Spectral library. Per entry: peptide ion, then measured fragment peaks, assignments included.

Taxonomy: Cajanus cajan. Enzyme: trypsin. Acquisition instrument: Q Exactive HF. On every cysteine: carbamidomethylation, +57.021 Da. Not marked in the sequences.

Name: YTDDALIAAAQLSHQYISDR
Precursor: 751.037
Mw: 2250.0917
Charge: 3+
m_z: [136.076, 143.082, 153.066, 157.134, 171.076, 175.119, 181.061, 185.129, 187.071, 189.087, 192.102, 199.181, 200.103, 202.086, 214.119, 217.082, 222.315, 226.119, 227.175, 231.061, 237.124, 244.093, 247.108, 249.160, 265.118, 271.140, 277.155, 300.155, 302.098, 302.577, 332.110, 351.129, 354.214, 369.140, 377.178, 384.224, 403.146, 415.182, 486.267, 490.263, 516.229, 601.294, 615.301, 653.326, 694.847, 714.377, 730.369, 781.383, 786.912, 827.464, 869.485, 918.442, 972.021, 972.523, 1005.476, 1028.563, 1108.636, 1118.558, 1246.614, 1317.657, 1388.692, 1459.730, 1461.856, 1572.813]
intensity: [98, 10, 7, 7, 14, 35, 7, 11, 8, 8, 59, 14, 8, 10, 7, 8, 23, 12, 9, 8, 62, 7, 12, 15, 41, 23, 8, 10, 33, 8, 13, 10, 8, 13, 13, 7, 12, 14, 100, 8, 8, 8, 8, 19, 13, 11, 25, 20, 23, 10, 8, 26, 9, 12, 58, 15, 27, 31, 21, 26, 20, 36, 20, 9]
ion: ["imm. Y", "internal-AA", null, "internal-AL-CO", null, "y1", null, "internal-AL", "internal-DA", null, null, "internal-LI-CO", "internal-AQ", null, "internal-AAA", null, null, null, "internal-LI", "internal-DD", "a2", null, "b2-H2O", "internal-YI-CO", "b2", "internal-AAQ", "internal-YI", "internal-DAL", "internal-DDA", null, "internal-TDD", null, null, null, "y3", "internal-AAQL", "internal-TDDA", "internal-DDAL", null, "y4", null, null, "y10-NH3++", "y5", "y12++", null, "y13++", "y6", "y14++", null, null, "y7", null, null, null, null, null, "y9", null, "y11", "y12", "y13", null, "y14"]
Estimated probability: 0.99

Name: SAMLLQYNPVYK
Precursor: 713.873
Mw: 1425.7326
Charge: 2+
m_z: [130.087, 131.082, 136.076, 147.113, 159.076, 169.134, 171.113, 173.129, 175.119, 187.145, 197.129, 201.124, 204.135, 207.113, 212.102, 217.099, 217.137, 227.140, 242.150, 245.096, 245.132, 254.150, 278.114, 290.117, 301.187, 310.176, 316.170, 327.132, 360.191, 375.206, 385.191, 403.201, 433.880, 506.298, 620.340, 704.405, 766.358, 779.590, 783.403, 828.419, 894.435, 911.462, 933.474, 1024.548, 1137.633, 1154.560]
intensity: [8, 20, 45, 29, 22, 12, 6, 7, 7, 7, 27, 6, 8, 8, 9, 7, 24, 7, 9, 50, 20, 6, 7, 80, 8, 40, 7, 7, 8, 8, 7, 9, 6, 100, 30, 7, 9, 6, 32, 6, 30, 42, 8, 48, 23, 10]
ion: ["y1-NH3", "a2", "imm. Y", "y1", "b2", "internal-PV-CO", null, null, null, null, "internal-PV", null, null, null, "internal-NP", null, "internal-ML-CO", null, "internal-LQ", null, "internal-ML", null, "internal-YN", "b3", null, "y2", "internal-AML", null, "internal-PVY", "a4", "b4-H2O", "b4", null, "y4", "y5", null, null, null, "y6", null, "y7-NH3", "y7", null, "y8", "y9", null]
Estimated probability: 0.99

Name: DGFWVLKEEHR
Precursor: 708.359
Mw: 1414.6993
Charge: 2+
m_z: [130.086, 136.076, 147.113, 155.118, 159.092, 171.113, 173.129, 175.119, 201.123, 211.108, 225.159, 226.119, 229.119, 237.135, 246.157, 260.197, 270.180, 274.187, 284.124, 298.139, 312.178, 316.150, 320.124, 322.187, 334.154, 379.245, 407.240, 411.225, 412.218, 441.219, 476.270, 478.207, 493.277, 493.779, 506.202, 506.309, 511.287, 545.341, 570.262, 573.797, 575.340, 598.319, 650.845, 698.358, 703.434, 727.361, 794.422, 811.442, 818.462, 819.387, 840.445, 889.496, 910.508, 968.539, 981.438, 982.446, 986.551, 1009.531, 1031.540, 1046.442, 1081.507, 1096.595, 1146.594, 1186.671]
intensity: [11, 14, 13, 3, 47, 5, 10, 33, 62, 4, 3, 3, 38, 4, 4, 13, 3, 8, 4, 66, 22, 41, 22, 14, 5, 4, 4, 5, 18, 4, 12, 4, 11, 34, 19, 4, 8, 11, 18, 3, 11, 4, 9, 31, 9, 15, 4, 61, 8, 4, 25, 11, 33, 3, 4, 14, 100, 23, 3, 5, 4, 16, 4, 11]
ion: [null, null, null, null, "imm. W", null, null, "y1", null, null, null, null, null, null, null, null, null, null, null, null, "y2", null, "b3", null, null, null, null, null, null, "y3", null, "a4", null, null, "b4", null, null, null, "y4", null, null, null, "y10++", "y5", null, null, "y6-NH3", "y6", null, null, null, null, "y7", null, null, null, null, null, null, null, null, "y8", null, null]
Estimated probability: 0.99

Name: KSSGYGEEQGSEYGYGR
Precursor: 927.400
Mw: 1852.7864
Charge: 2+
m_z: [136.076, 223.632, 223.648, 223.658, 223.668, 259.927, 452.224, 615.290, 863.435, 888.384, 925.758, 1016.441, 1145.484, 1331.542, 1551.627, 1638.667, 1707.703, 1725.695]
intensity: [21, 100, 62, 27, 25, 14, 19, 22, 80, 78, 15, 56, 49, 91, 20, 65, 15, 64]
ion: ["imm. Y", null, null, null, null, null, "y4", "y5", null, "y8", null, "y9", "y10", "y12", "y14", "y15", "y16-H2O", "y16"]
Estimated probability: 0.99

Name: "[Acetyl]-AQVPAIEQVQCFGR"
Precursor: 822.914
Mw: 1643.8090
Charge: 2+
m_z: [130.065, 131.082, 136.076, 141.102, 147.113, 159.092, 169.097, 175.119, 185.129, 211.143, 214.119, 215.139, 223.003, 226.118, 227.103, 242.114, 282.181, 302.553, 313.187, 341.181, 357.177, 379.207, 411.223, 450.746, 539.238, 539.282, 559.177, 602.362, 638.351, 652.824, 667.298, 766.366, 814.435, 877.395, 894.421, 1023.469, 1123.558, 1136.549, 1207.593, 1287.605, 1288.613, 1304.642, 1305.823, 1403.707, 1618.163]
intensity: [2, 3, 8, 5, 2, 2, 17, 3, 2, 1, 6, 2, 21, 2, 2, 71, 6, 3, 2, 8, 1, 2, 7, 2, 5, 6, 2, 2, 5, 5, 12, 9, 2, 3, 12, 23, 2, 11, 9, 2, 3, 100, 2, 3, 2]
ion: [null, null, null, "internal-PA-CO", null, null, "internal-PA", "y1", "internal-AI", null, "a2", null, null, null, null, "b2", "internal-PAI", null, "a3", "b3", "internal-EQV", "y3", "internal-PAIE", null, "y4", "internal-PAIEQ", null, null, "internal-PAIEQV", "y11++", "y5", "y6", null, "y7-NH3", "y7", "y8", null, "y9", "y10", "y11-NH3", "y11-NH3 13C", "y11", null, "y12", null]
Estimated probability: 0.99